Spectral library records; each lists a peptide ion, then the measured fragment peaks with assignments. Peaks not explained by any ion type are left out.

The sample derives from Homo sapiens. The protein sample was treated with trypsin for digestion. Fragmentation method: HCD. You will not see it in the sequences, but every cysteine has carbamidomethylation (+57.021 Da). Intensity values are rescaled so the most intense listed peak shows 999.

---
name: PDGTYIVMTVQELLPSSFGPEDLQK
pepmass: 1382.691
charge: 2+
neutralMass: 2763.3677
mz_array: [1204.584,647.304,786.398,746.372,1317.665,534.220,619.308,516.209,729.375,353.145,1059.513,960.448,629.293,371.155,728.361,877.411,1430.744,506.225,933.465,1020.499,718.377,270.108,1670.827,1560.796,503.282,1186.573,1559.794,388.255,1887.973,2019.020,1447.714,1334.627,978.461,1107.531,1687.856,859.400,1786.923,213.087,304.129,1077.524,2118.090,258.145,435.224,342.129,1542.784,275.171,136.076,1429.706,1316.623,322.140,257.161]
intensity_array: [999,331,248,238,208,204,193,182,148,146,133,131,124,119,118,115,107,97,92,86,83,79,78,75,65,65,63,60,57,56,56,52,51,51,50,50,43,43,42,41,37,35,35,31,31,31,29,29,26,26,25]
assignment: ["y11","b6","y7","b7","y12","b5","a6","b5-H2O","y6","b4-H2O","b10-H2O","b9-H2O","b6-H2O","b4","b7-H2O","b8","y13","a5","y8","y9","a7","b3","y15-NH3","b14","y4","y11-H2O","y14","y3","y17","y18","b13","b12","b9","y10","y15","b8-H2O","y16","b2","internal GTY-H2O","b10","y19","y2-NH3","internal GTYI","internal PED","b14-H2O","y2","Y immonium","b13-H2O","b12-H2O","internal GTY","y2-H2O"]
Reliability: 99%

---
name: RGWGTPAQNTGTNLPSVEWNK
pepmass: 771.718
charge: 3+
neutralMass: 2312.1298
mz_array: [859.431,558.279,854.429,727.862,430.219,261.157,726.364,129.102,101.072,147.113,447.236,968.473,576.276,216.098,535.262,719.359,972.514,1244.627,762.379,413.202,718.862,1086.565,599.284,1069.514,297.157,130.086,662.310,614.296,159.092,526.257,1126.530]
intensity_array: [999,492,271,249,248,224,213,156,156,148,143,140,131,125,112,109,109,97,92,88,83,77,73,71,68,67,66,57,57,56,56]
assignment: ["y7","b5","b8","b14++","y7++","y2","b7","y1-H2O","Q immonium","y1","y3","b9","y4","internal NT","b10++","b14-H2O++ isotope","y8","y11","y6","internal PSVE","b14-H2O++","y9","internal PSVEW","b10","internal PAQ","y1-NH3","b13-H2O++","b12++","W immonium","b10-H2O++","b11"]
Reliability: 99%